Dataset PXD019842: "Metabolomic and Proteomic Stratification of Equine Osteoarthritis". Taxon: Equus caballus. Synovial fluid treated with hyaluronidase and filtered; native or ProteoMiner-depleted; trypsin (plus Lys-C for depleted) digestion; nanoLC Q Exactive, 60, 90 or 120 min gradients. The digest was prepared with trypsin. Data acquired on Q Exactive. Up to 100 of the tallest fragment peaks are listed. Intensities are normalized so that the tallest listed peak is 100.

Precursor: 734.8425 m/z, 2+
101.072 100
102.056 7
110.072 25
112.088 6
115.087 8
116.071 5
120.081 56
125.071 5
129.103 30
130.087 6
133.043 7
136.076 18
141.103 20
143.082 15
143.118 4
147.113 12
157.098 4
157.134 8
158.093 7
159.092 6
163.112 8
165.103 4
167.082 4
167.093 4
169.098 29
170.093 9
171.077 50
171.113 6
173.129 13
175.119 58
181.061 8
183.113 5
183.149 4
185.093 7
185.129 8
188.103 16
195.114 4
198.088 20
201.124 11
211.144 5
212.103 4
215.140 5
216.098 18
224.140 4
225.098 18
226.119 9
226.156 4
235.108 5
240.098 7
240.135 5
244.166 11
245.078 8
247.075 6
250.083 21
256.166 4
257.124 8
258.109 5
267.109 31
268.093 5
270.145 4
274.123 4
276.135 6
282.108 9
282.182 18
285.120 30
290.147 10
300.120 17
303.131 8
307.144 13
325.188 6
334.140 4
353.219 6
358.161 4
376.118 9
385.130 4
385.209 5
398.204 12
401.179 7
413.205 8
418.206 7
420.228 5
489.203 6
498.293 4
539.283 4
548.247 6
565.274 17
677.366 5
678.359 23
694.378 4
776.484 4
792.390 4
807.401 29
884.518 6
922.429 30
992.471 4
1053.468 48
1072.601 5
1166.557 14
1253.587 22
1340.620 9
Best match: (+57.02)-ASSIMDELFQDR
Est. probability: 0.85
Could also be: anything else (prob. 0.15)
Precursor error: +2.8 ppm | Matched intensity: 50% | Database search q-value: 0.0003 | Source protein: Clusterin (CLU, Q29482) | Residues: 182-193 | Organism: Equus caballus | Measured neutral mass: 1467.670 Da | Residues whose order the peaks leave open: none
Fragment ions: 175.119 is y1, 290.147 is y2, 418.206 is y3, 565.274 is y4, 678.359 is y5, 807.401 is y6, 922.429 is y7, 1053.468 is y8, 1166.557 is y9, 1253.587 is y10, 1340.620 is y11, 216.098 is b2, 303.131 is b3, 158.093 is y1-NH3, 401.179 is y3-NH3, 548.247 is y4-NH3, 198.088 is b2-H2O, 285.120 is b3-H2O, 398.204 is b4-H2O, 101.072 is a1, 188.103 is a2, 173.129 is internal SI-CO, 183.113 is internal SI-H2O, 201.124 is internal SI, 245.078 is internal DE, 247.075 is internal MD, 276.135 is internal FQ, 358.161 is internal DEL, 376.118 is internal MDE, 489.203 is internal IMDE, 102.056 is imm(E), 112.088 is imm(R-NH3), 120.081 is imm(F)